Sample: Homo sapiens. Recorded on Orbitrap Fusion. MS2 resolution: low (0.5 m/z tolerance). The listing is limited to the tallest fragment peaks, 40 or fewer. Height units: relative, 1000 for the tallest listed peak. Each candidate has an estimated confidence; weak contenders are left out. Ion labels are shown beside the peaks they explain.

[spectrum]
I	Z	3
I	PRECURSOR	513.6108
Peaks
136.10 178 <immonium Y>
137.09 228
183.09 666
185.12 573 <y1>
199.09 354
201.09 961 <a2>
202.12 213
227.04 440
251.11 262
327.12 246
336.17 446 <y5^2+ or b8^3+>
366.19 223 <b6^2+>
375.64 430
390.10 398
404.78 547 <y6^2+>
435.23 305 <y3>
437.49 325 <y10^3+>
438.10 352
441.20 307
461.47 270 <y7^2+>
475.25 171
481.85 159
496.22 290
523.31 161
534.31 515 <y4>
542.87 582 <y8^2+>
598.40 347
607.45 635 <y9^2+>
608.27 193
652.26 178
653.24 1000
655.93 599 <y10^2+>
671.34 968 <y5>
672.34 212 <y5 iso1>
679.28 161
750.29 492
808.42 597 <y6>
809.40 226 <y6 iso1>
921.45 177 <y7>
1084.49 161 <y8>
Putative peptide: EVPEYLHHVNK(+8)R(+10) - secure, 99%
Modified residues: a heavy SILAC label on K11 and a heavy SILAC label on R12
Error: -0.9 ppm
Matched intensity: 55%
Bonds covered: 9 of 11
Protein match: Cullin-4B (CUL4B, Q13620)
Protein positions: 409-420
Protein's organism: Homo sapiens
Order not shown by the fragments: E1-V2, N10-K11